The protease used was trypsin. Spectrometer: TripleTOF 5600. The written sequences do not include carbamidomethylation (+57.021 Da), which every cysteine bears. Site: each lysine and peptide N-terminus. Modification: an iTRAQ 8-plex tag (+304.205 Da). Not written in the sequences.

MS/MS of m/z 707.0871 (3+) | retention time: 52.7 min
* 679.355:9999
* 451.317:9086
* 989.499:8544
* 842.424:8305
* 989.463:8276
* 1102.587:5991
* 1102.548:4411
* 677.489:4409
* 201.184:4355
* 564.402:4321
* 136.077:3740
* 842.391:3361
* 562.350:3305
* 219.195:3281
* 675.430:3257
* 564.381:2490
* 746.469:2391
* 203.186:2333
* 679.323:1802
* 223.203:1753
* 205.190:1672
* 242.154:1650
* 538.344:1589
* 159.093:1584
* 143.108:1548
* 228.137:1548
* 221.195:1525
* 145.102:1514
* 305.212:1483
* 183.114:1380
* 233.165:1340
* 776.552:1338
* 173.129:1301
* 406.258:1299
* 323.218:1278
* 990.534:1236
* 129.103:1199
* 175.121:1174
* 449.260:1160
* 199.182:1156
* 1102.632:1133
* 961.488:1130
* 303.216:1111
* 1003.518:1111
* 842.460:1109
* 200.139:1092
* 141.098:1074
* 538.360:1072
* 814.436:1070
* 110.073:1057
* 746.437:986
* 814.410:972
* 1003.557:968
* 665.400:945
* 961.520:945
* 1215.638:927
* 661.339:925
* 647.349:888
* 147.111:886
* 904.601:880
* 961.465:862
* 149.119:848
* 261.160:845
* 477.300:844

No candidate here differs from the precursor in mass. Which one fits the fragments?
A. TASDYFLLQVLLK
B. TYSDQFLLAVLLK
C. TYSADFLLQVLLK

TASDYFLLQVLLK (A). Matched b and y ion counts: 12 for A, 5 for B and 10 for C.

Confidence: 99%
Peak assignments: 451.32 -> y1; 564.40 -> y2; 677.49 -> y3; 776.55 -> y4; 904.60 -> y5; 406.26 -> b1; 477.30 -> b2; 679.36 -> b4; 842.42 -> b5; 989.50 -> b6; 1102.59 -> b7; 1215.64 -> b8; 661.34 -> b4-H2O; 961.49 -> a6; 233.17 -> internal-FL-CO; 261.16 -> internal-FL; 136.08 -> Imm-Y; 305.21 -> cleaved tag